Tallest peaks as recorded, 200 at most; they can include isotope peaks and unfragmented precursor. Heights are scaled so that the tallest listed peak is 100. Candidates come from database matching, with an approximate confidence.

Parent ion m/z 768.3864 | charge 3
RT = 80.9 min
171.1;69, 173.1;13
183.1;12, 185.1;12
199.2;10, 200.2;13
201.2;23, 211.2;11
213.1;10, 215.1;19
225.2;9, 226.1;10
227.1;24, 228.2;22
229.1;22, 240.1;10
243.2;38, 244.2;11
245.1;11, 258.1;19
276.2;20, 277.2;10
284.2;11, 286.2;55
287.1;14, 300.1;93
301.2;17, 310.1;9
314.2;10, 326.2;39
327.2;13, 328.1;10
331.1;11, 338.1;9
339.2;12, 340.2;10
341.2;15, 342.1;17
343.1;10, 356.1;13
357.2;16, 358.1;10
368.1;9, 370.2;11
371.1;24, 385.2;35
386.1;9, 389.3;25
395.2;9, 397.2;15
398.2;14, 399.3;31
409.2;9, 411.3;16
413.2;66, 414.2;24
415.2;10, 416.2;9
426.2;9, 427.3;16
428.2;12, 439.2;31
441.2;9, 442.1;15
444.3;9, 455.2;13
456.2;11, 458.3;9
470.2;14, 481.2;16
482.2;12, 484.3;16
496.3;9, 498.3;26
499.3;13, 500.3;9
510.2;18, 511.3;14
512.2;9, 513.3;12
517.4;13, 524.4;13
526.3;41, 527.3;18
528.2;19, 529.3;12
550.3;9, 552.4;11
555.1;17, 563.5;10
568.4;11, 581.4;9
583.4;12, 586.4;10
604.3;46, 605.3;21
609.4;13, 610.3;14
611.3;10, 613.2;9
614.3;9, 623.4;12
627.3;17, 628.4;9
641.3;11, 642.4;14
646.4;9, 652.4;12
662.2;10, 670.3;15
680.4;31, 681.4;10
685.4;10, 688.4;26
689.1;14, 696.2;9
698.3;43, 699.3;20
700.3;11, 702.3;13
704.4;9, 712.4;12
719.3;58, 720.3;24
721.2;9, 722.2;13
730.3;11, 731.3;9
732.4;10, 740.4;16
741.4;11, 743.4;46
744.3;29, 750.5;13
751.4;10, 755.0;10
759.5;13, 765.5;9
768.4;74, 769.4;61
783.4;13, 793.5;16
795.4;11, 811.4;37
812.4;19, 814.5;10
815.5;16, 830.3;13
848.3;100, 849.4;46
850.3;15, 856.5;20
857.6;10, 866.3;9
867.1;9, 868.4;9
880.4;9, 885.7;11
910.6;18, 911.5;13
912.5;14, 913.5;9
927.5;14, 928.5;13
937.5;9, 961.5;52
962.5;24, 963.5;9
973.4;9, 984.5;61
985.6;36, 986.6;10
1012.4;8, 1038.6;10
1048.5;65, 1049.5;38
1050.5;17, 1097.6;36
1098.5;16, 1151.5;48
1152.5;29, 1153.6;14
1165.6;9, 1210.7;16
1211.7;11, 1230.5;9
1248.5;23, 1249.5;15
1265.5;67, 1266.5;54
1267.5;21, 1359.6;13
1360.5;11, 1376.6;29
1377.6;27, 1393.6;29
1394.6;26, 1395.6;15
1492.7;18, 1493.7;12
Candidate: AVELLGDIVQNCSLEDSQIEK
Certainty: high, 99%
Also possible: none
Modified residues: none | Chemical formula: C97H163N25O37S | Calculated monoisotopic mass: 2302.1362 Da | Protein: Cytochrome b-c1 complex subunit 1, mitochondrial (UQCRC1, P31930) | Protein's organism: Homo sapiens | Neutral mass: 2302.137 Da | Residues whose order the peaks leave open: A1-V2, E20-K21
What each peak is: b2 at 171.1, y2-H2O at 258.1, y2 at 276.2, b3 at 300.1, y3 at 389.3, b4-H2O at 395.2, b4 at 413.2, b4 13C at 414.2, y4 at 517.4, b5 at 526.3, b5 13C at 527.3, b6 at 583.4, y5 at 604.3, y5 13C at 605.3, b7 at 698.3, b7 13C at 699.3, y6-NH3 at 702.3, y6 at 719.3, y6 13C at 720.3, b8 at 811.4, b8 13C at 812.4, y7-H2O at 830.3, y7 at 848.3, y7 13C at 849.4, y8 at 961.5, y8 13C at 962.5, b10 at 1038.6, y9 at 1048.5, y9 13C at 1049.5, y10 at 1151.5, y10 13C at 1152.5, y11 at 1265.5, y11 13C at 1266.5, y12 at 1393.6, y12 13C at 1394.6, y13 at 1492.7, y13 13C at 1493.7

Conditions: The sample was sourced from Homo sapiens. The sample: material: skeletal muscle biopsy; clinical group: healthy (no neuromuscular disorder); extract: whole tissue protein lysate, tryptic digest. The sample was digested using trypsin. Which instrument and fragmentation? Orbitrap Fusion Lumos and HCD. MS2 resolution: low (0.5 m/z tolerance).